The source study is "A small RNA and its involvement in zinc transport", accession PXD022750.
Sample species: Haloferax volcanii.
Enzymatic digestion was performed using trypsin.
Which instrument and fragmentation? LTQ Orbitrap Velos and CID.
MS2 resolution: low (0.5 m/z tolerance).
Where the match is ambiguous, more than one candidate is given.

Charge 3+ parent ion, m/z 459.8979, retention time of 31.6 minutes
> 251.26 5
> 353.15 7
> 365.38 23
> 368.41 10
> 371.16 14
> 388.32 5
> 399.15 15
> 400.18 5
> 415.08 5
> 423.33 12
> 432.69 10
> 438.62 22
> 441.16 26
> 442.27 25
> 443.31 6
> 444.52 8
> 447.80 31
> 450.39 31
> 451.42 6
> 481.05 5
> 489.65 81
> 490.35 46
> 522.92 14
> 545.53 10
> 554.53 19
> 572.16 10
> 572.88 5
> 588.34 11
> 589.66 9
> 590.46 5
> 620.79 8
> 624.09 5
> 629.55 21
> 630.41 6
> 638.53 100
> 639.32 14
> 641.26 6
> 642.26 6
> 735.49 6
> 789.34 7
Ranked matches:
1. RLEENFVEGER [65%]
Identified fragments:
a3	371.16
b3	399.15
b3 M+1	400.18
y4 or y8²⁺	490.35
b5	642.26
b6	789.34